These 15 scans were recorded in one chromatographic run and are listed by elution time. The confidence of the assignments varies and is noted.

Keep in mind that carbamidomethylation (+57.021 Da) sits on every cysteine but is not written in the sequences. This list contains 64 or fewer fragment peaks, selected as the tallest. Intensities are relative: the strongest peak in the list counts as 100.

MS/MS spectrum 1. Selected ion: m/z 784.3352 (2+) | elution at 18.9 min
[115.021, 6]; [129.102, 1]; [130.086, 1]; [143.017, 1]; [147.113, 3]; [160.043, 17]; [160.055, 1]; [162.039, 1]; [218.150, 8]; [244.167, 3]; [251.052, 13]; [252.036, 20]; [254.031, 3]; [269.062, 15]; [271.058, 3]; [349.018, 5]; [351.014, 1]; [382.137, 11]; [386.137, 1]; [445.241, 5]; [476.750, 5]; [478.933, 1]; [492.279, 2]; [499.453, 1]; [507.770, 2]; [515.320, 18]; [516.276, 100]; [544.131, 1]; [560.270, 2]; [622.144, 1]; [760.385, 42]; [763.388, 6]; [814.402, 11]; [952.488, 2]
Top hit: unknown

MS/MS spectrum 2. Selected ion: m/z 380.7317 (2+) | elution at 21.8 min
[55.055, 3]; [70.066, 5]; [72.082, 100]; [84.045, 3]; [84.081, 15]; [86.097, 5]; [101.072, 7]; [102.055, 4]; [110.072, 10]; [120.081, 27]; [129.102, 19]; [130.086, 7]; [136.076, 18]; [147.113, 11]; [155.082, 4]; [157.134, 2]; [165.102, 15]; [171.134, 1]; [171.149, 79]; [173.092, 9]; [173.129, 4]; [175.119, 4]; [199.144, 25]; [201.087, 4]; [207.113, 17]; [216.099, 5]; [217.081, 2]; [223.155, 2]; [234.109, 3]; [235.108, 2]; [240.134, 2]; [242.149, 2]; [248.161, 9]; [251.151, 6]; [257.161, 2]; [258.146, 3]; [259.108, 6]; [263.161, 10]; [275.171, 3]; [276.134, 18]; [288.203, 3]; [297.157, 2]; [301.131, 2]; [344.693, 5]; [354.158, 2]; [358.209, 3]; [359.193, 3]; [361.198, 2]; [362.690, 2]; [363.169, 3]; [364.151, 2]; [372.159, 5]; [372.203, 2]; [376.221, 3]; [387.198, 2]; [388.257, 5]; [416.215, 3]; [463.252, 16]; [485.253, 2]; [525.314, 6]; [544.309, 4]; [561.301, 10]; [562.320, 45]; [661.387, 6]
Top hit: VVVSQTK (firm, 98%)
Modifications: none
Calculated monoisotopic mass: 759.4491 Da
Cleavages seen: 6 of 6
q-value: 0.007
Protein: Nucleolin (Ncl, P09405)
Annotated peaks: {"147.113": "y1+", "248.161": "y2+", "376.221": "y3+", "463.252": "y4+", "562.320": "y5+", "661.387": "y6+", "199.144": "b2+", "129.102": "y1-H2O+", "130.086": "y1-NH3+", "358.209": "y3-H2O+", "359.193": "y3-NH3+", "544.309": "y5-H2O+", "171.149": "a2+", "216.099": "int. SQ", "416.215": "int. VSQT", "72.082": "imm(V)", "84.045": "imm(Q-NH3)", "84.081": "imm(K-NH3)", "101.072": "imm(Q)"}

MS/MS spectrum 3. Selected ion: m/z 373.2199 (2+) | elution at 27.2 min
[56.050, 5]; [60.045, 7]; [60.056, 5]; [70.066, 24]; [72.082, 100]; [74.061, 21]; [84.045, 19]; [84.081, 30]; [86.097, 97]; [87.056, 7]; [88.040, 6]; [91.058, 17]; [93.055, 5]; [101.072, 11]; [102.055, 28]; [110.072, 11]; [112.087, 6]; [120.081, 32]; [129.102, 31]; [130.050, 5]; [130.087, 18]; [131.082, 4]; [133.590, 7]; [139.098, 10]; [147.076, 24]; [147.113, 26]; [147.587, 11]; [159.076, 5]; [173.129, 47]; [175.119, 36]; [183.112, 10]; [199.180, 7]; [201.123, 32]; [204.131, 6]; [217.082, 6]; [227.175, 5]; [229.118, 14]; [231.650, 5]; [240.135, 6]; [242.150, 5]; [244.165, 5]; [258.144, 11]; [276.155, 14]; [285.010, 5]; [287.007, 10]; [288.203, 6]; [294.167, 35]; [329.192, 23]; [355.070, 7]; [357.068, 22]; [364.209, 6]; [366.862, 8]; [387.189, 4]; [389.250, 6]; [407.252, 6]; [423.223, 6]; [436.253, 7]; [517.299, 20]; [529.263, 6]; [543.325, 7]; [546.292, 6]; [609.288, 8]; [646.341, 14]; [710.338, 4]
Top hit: unassigned

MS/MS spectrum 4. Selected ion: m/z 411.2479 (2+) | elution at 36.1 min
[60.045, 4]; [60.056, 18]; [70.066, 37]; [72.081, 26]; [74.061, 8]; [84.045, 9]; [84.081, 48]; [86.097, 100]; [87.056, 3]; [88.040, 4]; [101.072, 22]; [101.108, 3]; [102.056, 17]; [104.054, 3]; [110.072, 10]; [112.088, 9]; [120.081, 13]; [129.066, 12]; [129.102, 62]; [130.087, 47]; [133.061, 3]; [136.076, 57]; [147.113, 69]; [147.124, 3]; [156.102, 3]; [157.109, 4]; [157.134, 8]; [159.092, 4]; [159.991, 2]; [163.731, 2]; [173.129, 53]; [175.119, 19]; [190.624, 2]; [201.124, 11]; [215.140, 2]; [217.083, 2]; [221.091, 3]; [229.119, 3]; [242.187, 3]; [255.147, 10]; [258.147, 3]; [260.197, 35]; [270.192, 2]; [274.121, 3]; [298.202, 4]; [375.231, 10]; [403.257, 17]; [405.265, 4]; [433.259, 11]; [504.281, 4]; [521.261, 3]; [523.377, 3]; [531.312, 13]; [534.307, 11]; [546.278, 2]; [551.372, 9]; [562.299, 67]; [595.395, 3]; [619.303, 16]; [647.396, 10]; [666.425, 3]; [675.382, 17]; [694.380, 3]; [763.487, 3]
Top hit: unknown

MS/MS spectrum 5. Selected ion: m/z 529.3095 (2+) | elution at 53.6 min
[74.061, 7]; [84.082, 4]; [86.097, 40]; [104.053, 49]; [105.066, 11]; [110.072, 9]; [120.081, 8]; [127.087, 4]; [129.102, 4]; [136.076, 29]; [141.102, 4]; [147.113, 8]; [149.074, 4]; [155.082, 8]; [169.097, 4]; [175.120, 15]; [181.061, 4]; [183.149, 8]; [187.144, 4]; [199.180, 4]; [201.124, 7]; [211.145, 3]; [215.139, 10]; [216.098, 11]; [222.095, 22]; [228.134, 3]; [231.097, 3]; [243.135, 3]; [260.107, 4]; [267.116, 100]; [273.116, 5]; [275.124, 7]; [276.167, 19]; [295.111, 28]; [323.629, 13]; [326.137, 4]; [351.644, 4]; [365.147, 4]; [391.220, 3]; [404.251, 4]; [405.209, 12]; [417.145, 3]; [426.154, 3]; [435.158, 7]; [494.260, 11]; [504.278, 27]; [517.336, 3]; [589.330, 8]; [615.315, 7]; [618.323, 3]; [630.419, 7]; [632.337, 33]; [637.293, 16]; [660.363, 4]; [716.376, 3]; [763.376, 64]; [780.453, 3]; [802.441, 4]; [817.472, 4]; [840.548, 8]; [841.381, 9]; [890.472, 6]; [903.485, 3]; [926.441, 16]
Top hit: none found
Several fragments fit a peptide of similar m/z: MYMQVETR (2+), giving y1+ 175.120, y2+ 276.167, b2+ 295.111, y3+ 405.209, b3+ 426.154, y4+ 504.278, y5+ 632.337, y6+ 763.376, y7+ 926.441

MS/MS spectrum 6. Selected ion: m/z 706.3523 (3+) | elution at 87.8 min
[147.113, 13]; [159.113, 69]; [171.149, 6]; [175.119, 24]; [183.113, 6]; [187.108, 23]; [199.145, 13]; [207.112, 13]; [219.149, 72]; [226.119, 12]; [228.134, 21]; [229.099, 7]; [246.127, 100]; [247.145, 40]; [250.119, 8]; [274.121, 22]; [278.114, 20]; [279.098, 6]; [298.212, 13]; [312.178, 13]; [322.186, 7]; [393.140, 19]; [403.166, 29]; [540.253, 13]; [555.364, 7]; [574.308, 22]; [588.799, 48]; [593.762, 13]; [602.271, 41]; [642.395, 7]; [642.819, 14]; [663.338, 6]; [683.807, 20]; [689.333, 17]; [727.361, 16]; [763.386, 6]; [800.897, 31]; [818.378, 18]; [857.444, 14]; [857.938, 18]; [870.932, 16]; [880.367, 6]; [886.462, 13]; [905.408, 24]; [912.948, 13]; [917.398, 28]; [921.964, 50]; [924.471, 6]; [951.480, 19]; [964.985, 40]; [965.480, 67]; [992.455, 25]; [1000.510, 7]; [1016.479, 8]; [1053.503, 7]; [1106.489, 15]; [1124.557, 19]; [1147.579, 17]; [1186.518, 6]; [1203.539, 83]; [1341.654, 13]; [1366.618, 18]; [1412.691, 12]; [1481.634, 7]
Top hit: none found
Several fragments fit a peptide of similar m/z: FVINYDYPNSSEDYVHR (3+), giving y1+ 175.119, b2+ 247.145, y2+ 312.178, y4+ 574.308, y5+ 689.333, y6+ 818.378, y7+ 905.408, y9+ 1106.489, y10+ 1203.539, y12+ 1481.634

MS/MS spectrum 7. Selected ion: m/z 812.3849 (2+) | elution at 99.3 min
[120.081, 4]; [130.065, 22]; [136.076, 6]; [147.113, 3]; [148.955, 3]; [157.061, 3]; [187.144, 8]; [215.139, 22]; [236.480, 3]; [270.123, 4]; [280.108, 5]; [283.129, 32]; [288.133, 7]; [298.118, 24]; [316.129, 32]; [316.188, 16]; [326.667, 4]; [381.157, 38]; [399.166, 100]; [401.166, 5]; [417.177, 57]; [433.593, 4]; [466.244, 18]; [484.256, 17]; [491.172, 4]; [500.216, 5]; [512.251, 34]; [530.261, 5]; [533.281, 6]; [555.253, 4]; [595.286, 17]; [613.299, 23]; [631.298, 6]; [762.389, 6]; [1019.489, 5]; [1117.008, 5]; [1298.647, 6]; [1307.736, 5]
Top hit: no peptide assigned

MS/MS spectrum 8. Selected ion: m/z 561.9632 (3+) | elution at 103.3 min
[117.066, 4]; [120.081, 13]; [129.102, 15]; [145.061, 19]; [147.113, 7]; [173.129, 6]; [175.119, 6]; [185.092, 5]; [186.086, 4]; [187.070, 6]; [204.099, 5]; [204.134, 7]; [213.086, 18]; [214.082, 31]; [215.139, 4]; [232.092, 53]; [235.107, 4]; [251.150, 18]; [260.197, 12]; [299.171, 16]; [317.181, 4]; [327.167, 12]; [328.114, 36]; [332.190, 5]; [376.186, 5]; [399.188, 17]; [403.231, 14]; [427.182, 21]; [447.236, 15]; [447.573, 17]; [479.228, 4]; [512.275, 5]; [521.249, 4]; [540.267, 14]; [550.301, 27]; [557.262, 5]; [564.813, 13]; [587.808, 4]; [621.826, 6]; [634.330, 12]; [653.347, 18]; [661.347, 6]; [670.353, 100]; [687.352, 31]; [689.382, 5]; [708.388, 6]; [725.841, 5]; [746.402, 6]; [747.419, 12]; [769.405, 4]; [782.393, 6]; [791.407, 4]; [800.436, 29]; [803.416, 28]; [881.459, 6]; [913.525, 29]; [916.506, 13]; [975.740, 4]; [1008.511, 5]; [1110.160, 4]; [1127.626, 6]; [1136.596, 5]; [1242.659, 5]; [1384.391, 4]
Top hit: unassigned

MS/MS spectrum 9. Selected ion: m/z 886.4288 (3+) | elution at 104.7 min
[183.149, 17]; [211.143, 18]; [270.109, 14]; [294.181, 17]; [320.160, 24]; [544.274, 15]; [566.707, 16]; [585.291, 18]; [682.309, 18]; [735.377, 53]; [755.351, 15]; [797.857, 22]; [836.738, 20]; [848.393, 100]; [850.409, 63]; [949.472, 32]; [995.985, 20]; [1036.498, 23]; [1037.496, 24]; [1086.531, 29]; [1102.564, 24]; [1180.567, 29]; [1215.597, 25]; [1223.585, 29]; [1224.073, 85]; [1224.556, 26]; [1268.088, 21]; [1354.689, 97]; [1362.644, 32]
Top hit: unidentified

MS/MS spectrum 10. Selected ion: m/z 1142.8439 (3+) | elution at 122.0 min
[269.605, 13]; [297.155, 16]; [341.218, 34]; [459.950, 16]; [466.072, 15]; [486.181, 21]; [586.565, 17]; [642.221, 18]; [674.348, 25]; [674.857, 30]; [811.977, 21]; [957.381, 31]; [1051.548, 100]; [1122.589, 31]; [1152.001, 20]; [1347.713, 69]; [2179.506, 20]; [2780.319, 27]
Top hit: unidentified

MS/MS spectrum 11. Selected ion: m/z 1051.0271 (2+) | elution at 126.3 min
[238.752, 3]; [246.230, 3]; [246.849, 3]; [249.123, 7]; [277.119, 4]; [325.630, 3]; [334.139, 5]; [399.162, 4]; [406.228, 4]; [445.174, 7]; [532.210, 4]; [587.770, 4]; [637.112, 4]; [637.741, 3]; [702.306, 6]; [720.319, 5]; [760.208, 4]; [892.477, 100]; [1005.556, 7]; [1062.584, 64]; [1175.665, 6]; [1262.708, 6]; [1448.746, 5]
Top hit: no reliable match

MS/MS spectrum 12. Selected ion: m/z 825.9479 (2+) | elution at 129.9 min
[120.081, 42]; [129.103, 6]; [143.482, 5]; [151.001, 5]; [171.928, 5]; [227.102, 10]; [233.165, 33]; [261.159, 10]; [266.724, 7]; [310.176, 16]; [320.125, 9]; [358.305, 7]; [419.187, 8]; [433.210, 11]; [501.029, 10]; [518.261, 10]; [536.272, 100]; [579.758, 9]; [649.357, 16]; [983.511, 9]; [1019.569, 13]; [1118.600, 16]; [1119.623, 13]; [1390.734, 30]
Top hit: unknown

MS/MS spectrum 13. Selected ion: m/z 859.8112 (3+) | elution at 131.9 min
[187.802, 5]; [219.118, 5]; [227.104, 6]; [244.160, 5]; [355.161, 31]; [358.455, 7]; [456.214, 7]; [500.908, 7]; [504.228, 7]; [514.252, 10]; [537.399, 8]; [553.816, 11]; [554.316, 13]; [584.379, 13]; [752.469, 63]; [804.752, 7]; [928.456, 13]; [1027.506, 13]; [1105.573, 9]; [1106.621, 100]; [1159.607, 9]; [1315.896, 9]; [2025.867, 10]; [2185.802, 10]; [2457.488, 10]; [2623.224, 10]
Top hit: TVPVFESVEASVLLPEQPAPALGVK (tentative, 60%) / none of these (tentative, 40%)
Annotated peaks: {"584.379": "y6+", "752.469": "y8+", "1106.621": "y11+", "553.816": "y11++", "227.104": "int. PE", "355.161": "int. PEQ", "554.316": "y11++ M+1"}

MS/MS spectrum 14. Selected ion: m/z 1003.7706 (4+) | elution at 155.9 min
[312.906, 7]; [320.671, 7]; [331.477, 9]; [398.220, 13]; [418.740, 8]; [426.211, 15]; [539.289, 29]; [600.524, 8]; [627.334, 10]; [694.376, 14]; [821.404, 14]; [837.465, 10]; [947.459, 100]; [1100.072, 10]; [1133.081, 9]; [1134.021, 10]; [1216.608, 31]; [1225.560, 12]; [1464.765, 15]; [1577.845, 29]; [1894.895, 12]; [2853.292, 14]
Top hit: unidentified

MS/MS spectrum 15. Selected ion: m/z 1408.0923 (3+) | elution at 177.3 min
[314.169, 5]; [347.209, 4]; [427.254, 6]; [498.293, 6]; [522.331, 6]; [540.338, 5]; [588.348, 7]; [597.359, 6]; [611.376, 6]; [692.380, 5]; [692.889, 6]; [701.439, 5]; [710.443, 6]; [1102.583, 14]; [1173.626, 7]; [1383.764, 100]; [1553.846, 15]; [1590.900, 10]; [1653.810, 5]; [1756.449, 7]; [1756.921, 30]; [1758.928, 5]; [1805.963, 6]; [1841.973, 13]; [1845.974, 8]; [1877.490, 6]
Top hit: no reliable match

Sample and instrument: Taxon: Mus musculus. Sample conditions: strain: CT26; tumor type: colorectal cancer; extract: membrane-enriched fraction. Proteins were proteolysed with trypsin. Tandem mass spectra were obtained on Q Exactive by means of HCD fragmentation.